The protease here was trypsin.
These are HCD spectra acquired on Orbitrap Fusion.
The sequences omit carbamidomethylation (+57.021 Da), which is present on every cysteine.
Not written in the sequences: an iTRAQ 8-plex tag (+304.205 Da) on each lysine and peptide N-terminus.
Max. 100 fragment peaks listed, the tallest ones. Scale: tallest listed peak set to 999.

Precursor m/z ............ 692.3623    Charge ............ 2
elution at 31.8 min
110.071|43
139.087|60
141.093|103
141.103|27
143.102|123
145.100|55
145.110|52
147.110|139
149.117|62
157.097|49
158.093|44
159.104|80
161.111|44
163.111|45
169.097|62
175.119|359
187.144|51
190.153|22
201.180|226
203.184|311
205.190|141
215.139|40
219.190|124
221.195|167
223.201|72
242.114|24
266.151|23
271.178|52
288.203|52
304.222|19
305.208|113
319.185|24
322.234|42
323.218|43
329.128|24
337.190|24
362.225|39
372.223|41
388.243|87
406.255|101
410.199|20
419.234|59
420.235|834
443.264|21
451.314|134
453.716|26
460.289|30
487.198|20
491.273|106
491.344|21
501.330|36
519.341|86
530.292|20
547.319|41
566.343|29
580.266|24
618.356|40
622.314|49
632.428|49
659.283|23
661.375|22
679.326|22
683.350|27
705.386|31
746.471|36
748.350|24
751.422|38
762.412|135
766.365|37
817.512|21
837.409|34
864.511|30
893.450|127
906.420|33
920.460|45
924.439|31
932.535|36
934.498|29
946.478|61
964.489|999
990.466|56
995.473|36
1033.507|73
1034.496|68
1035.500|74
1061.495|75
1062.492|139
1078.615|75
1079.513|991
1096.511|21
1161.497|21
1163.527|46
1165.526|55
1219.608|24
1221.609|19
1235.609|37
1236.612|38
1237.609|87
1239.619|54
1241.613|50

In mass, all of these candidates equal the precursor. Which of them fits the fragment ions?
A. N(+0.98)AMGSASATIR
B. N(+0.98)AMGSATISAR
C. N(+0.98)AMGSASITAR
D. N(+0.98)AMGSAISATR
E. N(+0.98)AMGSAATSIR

Selected: A, N(+0.98)AMGSASATIR. Matched b and y ions: 18 for A, 13 for B, 15 for C, 13 for D and 15 for E.

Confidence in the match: 99%
Fragment matches: 964.489 y10, 1079.513 b9-NH3, 420.235 b1, 175.119 y1, 762.412 y8, 893.450 y9, 491.273 b2, 946.478 y10-H2O, 288.203 y2, 271.178 y2-NH3, 187.144 int. TI-CO, 622.314 b3, 158.093 y1-NH3, 372.223 y3-NH3, 547.319 y5, 618.356 y6, 215.139 int. TI, 766.365 b5, 995.473 b8, 837.409 b6, 906.420 b7-H2O, 705.386 y7, 924.439 b7, 460.289 y4, 683.350 precursor-H2O^2, 748.350 b5-H2O, 679.326 b4, 1096.511 b9, 443.264 y4-NH3, 530.292 y5-NH3